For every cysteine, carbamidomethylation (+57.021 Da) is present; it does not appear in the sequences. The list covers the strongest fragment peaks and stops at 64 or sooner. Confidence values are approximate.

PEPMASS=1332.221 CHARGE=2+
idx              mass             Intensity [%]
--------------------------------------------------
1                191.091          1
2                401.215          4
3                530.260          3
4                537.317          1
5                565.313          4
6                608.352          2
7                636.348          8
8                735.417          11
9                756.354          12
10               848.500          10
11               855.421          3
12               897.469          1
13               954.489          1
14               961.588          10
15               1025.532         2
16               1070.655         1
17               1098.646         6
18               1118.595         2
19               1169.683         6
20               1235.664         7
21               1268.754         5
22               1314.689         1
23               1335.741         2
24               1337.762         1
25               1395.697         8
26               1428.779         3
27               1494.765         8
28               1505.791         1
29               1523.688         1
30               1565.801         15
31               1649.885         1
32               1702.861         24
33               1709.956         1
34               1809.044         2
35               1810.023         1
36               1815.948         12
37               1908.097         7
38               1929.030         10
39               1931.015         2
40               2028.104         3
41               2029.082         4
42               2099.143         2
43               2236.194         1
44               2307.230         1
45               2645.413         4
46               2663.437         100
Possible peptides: {"LGSVAHAVLLHAVCPIAVVPEEPER": 0.99}
PTMs: only the fixed ones | Monoisotopic mass: 2662.4265 Da | Cleavages seen: 17 of 24 | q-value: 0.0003 | From protein: Universal stress protein (SRIMR7_28480, A0ABY3Z7H1) | Species: Streptomyces rimosus | Neutral mass: 2662.427 Da
Interpreted peaks:
parent	2663.437
y15	1702.861
y14	1565.801
y16	1815.948
y6	756.354
b8	735.417
y17	1929.030
b10	961.588
b9	848.500
y12	1395.697
b7	636.348
y13	1494.765
y11	1235.664
b19	1908.097
b12	1169.683
b11	1098.646
b13	1268.754
y3	401.215
b6	565.313
y7	855.421
b14	1428.779
y18	2028.104
y4	530.260
y19	2099.143
y9	1025.532
y20^2	1118.595
a7	608.352
b18	1809.044
y8	954.489
b17	1709.956
y20	2236.194
a11	1070.655
y21	2307.230
a6	537.317

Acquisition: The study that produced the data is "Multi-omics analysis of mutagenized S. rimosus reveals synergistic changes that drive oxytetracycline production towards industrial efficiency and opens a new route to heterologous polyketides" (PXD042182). Sample organism: Streptomyces rimosus subsp. rimosus. Sample conditions: material: cells. The protease used was trypsin. Source instrument: Q Exactive HF. The peak lists were processed by MaxQuant, which moves fragments of known charge to their 1+ m/z.